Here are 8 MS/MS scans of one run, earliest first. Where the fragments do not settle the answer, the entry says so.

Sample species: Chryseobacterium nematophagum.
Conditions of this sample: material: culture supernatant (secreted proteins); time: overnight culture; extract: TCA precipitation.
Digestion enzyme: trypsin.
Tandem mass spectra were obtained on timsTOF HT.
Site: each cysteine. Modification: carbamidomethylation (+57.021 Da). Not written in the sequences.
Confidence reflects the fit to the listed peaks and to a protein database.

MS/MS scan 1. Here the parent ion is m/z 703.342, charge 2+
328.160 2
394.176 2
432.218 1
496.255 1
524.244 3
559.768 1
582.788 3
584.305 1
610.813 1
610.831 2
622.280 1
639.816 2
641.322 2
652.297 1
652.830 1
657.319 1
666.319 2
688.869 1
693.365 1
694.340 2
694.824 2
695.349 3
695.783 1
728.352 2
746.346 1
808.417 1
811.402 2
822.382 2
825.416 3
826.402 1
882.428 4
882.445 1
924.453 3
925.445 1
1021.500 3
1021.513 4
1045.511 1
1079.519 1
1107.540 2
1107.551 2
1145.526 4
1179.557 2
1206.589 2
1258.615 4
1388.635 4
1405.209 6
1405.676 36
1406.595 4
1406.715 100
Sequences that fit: no confident match

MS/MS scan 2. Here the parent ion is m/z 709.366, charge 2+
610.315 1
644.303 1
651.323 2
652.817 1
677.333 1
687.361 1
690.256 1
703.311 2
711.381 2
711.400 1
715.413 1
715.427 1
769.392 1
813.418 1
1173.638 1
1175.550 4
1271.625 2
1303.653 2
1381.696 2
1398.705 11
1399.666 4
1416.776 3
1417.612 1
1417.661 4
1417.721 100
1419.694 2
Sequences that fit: no reliable match

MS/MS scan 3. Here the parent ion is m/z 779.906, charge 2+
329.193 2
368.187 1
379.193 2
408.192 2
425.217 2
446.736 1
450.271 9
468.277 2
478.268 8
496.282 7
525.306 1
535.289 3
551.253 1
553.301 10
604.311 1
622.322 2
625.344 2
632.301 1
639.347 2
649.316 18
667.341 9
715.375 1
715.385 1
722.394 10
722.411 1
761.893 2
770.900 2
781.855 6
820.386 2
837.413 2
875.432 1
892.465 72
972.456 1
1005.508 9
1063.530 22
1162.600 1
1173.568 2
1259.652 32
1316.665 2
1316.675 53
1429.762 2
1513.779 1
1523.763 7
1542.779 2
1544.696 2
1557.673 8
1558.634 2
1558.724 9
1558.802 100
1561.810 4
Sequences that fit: unidentified

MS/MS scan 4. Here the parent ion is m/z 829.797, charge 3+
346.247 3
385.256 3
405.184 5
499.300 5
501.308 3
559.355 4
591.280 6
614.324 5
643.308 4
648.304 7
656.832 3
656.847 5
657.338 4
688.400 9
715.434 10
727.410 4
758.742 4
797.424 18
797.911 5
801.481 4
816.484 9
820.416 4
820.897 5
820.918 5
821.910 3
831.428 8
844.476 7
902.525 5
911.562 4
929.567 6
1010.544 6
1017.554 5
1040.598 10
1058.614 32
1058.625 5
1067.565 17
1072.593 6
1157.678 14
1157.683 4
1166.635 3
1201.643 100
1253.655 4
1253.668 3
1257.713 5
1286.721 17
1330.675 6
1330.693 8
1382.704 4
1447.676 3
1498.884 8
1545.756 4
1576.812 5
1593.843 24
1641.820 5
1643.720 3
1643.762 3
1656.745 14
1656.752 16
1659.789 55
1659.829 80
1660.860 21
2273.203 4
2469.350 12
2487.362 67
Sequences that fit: unassigned
A peptide near this m/z would explain some peaks: M(+15.99)KESVGPWLDNPIR (2+), giving y3 385.26, b3 405.18, y4 499.30, b5 591.28, y5 614.32, b6 648.30, y6 727.41, y8 1010.54, y9 1067.57, y10 1166.64, y11 1253.67, y12 1382.70

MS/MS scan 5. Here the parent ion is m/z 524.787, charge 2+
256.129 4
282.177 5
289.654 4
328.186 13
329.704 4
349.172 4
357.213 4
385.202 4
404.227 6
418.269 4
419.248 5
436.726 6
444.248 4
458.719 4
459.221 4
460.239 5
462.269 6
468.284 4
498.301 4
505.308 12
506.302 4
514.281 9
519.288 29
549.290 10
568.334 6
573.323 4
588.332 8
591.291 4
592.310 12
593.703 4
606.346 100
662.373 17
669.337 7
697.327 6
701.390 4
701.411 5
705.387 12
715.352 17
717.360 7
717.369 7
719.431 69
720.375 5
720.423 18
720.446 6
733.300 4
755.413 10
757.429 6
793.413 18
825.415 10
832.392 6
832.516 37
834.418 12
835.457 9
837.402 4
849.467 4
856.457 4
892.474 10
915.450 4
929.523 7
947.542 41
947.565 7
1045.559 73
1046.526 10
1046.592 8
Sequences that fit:
  GVVMISLSDK (75%)
What each peak is:
* 349.17 = y3
* 549.29 = y5
* 662.37 = y6
* 793.41 = y7
* 892.47 = y8
* 444.25 = y4-H2O
Probable co-eluting peptide: VDIITSTLGK (2+), giving b3 328.19, y4 418.27, y6 606.35, y7 719.43, y8 832.52, y9 947.54

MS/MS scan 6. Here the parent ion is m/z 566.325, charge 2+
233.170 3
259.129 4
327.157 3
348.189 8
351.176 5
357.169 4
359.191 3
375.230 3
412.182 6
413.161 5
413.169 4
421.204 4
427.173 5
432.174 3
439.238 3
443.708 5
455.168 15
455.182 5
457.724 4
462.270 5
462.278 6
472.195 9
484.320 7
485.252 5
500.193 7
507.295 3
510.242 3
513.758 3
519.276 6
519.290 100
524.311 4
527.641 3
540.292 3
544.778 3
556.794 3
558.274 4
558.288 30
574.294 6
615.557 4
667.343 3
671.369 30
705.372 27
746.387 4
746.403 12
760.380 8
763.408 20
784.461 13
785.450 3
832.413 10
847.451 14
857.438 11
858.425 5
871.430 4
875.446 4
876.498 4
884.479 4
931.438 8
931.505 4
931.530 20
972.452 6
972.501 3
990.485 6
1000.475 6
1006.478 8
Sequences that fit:
  SLFILPEANK (75%)
What each peak is:
* 558.29 = y5
* 671.37 = y6
* 784.46 = y7
* 931.53 = y8
* 348.19 = b3

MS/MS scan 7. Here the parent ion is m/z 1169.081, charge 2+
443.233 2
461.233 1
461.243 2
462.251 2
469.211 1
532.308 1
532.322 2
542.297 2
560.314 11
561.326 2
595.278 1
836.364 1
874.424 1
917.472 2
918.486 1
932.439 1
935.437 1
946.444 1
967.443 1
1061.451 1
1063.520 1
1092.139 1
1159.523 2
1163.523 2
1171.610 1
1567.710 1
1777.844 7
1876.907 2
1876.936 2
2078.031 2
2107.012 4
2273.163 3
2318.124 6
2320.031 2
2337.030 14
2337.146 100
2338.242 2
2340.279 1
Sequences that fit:
  VFDVVLMDVQMPVMDGIEATK (60%)
What each peak is:
* 561.33 = y5
* 1777.84 = y16
* 1876.94 = y17
* 461.24 = b4
* 560.31 = b5
* 946.44 = y9-NH3
* 443.23 = b4-H2O
* 542.30 = b5-H2O

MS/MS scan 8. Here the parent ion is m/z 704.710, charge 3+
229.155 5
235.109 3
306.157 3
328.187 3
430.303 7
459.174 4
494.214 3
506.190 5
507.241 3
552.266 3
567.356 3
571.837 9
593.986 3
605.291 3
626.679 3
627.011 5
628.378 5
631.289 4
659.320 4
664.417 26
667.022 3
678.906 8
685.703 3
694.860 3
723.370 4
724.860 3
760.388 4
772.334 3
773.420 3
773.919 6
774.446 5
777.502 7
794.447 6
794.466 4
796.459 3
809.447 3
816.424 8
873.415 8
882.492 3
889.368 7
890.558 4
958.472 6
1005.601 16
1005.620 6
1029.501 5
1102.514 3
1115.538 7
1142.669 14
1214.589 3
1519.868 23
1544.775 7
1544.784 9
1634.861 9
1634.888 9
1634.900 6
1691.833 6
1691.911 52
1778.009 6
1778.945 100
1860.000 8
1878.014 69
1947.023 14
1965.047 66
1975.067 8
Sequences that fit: unknown